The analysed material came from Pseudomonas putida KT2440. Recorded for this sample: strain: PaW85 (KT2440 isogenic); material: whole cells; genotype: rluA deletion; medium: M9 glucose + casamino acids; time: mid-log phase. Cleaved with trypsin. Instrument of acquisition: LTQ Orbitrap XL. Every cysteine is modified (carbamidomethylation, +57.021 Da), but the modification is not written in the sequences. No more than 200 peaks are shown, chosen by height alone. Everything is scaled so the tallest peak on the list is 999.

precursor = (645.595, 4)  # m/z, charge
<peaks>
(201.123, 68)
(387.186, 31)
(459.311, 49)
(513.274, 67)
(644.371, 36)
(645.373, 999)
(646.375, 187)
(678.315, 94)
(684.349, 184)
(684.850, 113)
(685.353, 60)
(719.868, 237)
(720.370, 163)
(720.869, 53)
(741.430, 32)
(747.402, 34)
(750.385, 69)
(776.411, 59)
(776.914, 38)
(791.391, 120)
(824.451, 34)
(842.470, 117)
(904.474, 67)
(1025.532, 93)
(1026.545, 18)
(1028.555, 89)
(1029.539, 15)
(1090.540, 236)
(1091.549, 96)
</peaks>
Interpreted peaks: 1025.532 is y8; 513.274 is y8^2; 684.349 is y12^2; 719.868 is y13^2 +A; 776.411 is y14^2 +L; 741.430 is b7; 842.470 is b8 +T; 1028.555 is b9 +W; 824.451 is b8-18; 201.123 is int VT; 684.850 is y12^2 M+1; 685.353 is y12^2 M+2; 720.370 is y13^2 M+1; 720.869 is y13^2 M+2; 776.914 is y14^2 M+1
Best match: SRLEIAATWLAGGLDPDKVTFYR, 0.90
Mods: none
Monoisotopic mass: 2578.3544 Da
Backbone bonds with an ion: 6 of 22
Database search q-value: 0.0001
From protein: Tryptophan--tRNA ligase (trpS, Q88NA1)
Observed mass: 2578.351 Da
Order taken from the database: S1-A7, G12-D15, P16-R23